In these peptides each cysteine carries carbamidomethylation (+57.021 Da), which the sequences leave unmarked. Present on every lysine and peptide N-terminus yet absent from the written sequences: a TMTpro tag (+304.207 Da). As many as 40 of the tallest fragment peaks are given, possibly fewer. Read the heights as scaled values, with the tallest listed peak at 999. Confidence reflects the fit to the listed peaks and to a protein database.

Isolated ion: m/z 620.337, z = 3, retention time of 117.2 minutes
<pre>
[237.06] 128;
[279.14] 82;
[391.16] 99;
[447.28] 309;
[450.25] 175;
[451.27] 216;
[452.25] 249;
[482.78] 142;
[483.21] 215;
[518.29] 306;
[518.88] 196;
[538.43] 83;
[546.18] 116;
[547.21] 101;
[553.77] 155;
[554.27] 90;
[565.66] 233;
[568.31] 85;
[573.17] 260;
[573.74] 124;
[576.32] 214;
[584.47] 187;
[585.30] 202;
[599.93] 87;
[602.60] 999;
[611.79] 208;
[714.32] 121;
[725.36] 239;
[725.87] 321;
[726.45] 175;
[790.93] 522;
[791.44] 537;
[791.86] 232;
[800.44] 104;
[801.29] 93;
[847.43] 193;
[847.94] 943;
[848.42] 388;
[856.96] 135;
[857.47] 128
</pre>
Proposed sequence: FNTLLAAADDLMLF
P(correct): 60%
Alternatives: nothing close
Observed mass: 1857.989 Da
Annotated peaks: y2 = 279.14 | b1 = 452.25 | b5++ = 447.28 | b7++ = 518.29 | b8++ = 553.77 | b11++ = 725.87 | b12++ = 790.93 | b13++ = 847.94 | b9-H2O++ = 602.60

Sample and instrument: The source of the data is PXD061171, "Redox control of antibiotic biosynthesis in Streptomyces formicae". The sample was prepared from Streptomyces formicae. The sample: material: whole-cell biomass; medium: SFM agar; time: 5 days growth. Protease: trypsin. Instrument and fragmentation method: Orbitrap Eclipse, CID. MS2 resolution: low (0.5 m/z tolerance).